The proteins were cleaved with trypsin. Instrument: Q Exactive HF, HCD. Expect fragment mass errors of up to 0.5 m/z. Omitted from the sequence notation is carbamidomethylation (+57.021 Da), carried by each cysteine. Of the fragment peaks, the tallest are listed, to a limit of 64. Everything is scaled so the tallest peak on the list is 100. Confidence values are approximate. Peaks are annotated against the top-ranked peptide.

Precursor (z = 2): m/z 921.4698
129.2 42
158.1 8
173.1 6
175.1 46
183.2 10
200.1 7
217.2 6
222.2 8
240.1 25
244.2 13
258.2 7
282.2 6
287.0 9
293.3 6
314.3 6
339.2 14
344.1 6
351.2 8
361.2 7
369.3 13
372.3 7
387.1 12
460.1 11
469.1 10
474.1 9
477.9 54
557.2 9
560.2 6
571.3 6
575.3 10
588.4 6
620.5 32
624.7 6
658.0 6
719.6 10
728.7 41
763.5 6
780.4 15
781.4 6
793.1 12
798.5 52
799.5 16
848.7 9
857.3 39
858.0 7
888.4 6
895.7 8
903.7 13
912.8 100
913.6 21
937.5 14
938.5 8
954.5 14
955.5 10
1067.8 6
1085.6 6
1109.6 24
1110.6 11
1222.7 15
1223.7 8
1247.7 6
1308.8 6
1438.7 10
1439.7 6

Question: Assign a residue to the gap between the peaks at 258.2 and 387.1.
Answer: Peak-to-peak difference 128.9; matches glutamate (E), residue mass 129.0.

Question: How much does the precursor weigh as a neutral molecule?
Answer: Mass (neutral) 1840.925 Da, computed as (m/z − 1.00728) × 2.

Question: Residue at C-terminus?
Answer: Arginine [R].

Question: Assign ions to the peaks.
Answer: 175.1 y1 +R; 361.2 y3 +GE; 460.1 y4 +V; 588.4 y5 +Q; 798.5 y7 +PL; 954.5 y8 +R; 477.9 y8^2; 620.5 y11^2 +LGD; 728.7 y13^2 +SE; 793.1 y14^2 +E; 857.3 y15^2 +K; 258.2 b2 +EK; 387.1 b3 +E; 474.1 b4 +S; 888.4 b8; 158.1 y1-NH3; 344.1 y3-NH3; 780.4 y7-H2O; 937.5 y8-NH3; 1109.6 y10-NH3; 1222.7 y11-NH3; 1438.7 y13-NH3; 240.1 b2-H2O; 369.3 b3-H2O; 575.3 a5; 912.8 p-H2O^2; 799.5 y7 13C; 938.5 y8-NH3 13C; 955.5 y8 13C; 1110.6 y10-NH3 13C; 1223.7 y11-NH3 13C; 1439.7 y13-NH3 13C

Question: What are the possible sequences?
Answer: EKESELGDRPLQVGER
Confidence in the match: secure

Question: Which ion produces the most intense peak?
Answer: m/z 912.8 represents p-H2O^2, namely the whole peptide after loss of water.